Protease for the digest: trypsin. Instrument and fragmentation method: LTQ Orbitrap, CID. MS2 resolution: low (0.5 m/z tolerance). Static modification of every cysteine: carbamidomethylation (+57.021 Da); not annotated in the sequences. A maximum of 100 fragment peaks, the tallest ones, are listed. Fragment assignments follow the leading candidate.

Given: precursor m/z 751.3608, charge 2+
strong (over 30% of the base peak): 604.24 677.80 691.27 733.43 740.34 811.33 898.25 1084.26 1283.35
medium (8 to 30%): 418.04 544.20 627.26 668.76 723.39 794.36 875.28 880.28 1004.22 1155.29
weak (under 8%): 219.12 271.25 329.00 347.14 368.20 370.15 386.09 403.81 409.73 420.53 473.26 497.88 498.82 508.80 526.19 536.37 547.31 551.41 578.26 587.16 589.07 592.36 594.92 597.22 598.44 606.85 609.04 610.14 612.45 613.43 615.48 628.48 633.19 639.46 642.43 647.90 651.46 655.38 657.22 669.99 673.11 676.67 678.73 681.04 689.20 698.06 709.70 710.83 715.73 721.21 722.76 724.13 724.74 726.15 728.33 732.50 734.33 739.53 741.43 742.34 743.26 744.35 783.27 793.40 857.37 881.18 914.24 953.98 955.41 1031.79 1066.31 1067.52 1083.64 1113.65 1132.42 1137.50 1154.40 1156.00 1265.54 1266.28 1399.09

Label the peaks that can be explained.
mz,ion
811.33,b7
691.27,y7
740.34,b6
898.25,b8
604.24,y6
1283.35,b12
1084.26,b10
627.26,b5
875.28,y9
1155.29,b11
1004.22,y10
723.39,b6-NH3
794.36,b7-NH3
880.28,b8-H2O
418.04,y4
955.41,b9
857.37,y9-H2O
1066.31,b10-H2O
793.40,b7-H2O
329.00,y3-H2O
1132.42,y11
742.34,parent-H2O^2
347.14,y3
219.12,y2
741.43,b6 iso1
673.11,y7-H2O
370.15,b3
1137.50,b11-H2O
881.18,b8-H2O iso1

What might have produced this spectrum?
LQQQELASGEAQAE
Match confidence: 99%
Lower-ranked matches: nothing close

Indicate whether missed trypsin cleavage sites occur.
No site was missed.

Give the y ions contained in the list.
y2, y3, y4, y6, y7, y9, y10 and y11.

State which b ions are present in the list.
b3, b5, b6, b7, b8, b9, b10, b11 and b12.